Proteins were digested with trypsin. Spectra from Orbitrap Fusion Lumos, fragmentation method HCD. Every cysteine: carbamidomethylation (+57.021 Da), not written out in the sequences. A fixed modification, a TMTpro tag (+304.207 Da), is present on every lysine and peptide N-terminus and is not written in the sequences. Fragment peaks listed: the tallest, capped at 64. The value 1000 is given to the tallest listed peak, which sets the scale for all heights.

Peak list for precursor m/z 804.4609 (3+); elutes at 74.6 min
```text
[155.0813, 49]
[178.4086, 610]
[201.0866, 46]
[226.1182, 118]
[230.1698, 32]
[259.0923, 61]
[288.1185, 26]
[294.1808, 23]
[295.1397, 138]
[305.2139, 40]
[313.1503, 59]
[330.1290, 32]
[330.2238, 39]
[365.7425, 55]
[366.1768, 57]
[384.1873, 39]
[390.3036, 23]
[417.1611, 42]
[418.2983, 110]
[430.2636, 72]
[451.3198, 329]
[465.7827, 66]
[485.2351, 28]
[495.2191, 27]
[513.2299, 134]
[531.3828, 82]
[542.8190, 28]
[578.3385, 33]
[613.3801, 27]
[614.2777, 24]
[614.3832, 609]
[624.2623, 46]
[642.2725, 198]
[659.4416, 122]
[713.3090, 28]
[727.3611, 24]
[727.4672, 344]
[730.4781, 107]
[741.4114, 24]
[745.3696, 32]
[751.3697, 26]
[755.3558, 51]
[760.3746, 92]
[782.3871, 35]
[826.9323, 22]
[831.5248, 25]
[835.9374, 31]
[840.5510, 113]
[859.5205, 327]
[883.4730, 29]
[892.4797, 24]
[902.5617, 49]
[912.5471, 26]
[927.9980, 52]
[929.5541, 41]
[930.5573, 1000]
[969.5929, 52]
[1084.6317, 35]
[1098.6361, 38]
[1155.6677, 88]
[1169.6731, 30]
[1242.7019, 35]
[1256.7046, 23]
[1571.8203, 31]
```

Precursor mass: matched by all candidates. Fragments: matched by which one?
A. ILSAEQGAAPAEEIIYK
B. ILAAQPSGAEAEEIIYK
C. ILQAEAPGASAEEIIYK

Answer: C
Matched b and y fragment ions: 11 for A, 11 for B and 19 for C.

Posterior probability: 99%
Annotation:
930.5573  b6+
614.3832  y2+
727.4672  y3+
451.3198  y1+
859.5205  b5+
513.2299  int. PGASAE
659.4416  b3+
226.1182  int. APG
840.5510  y4+
418.2983  b1+
730.4781  b4+
1155.6677  b9+
531.3828  b2+
259.0923  int. EE
313.1503  int. PGAS
969.5929  y5+
902.5617  a6+
155.0813  int. PG
201.0866  int. AE
417.1611  int. SAEE
305.2139  tag ion
384.1873  int. PGASA
1098.6361  y6+
1084.6317  b8+
1242.7019  b10+
330.1290  int. AEE
1571.8203  b13+
1169.6731  y7+
288.1185  int. SAE
912.5471  b6-H2O+
831.5248  a5+
741.4114  y11++
390.3036  a1+
1256.7046  y8+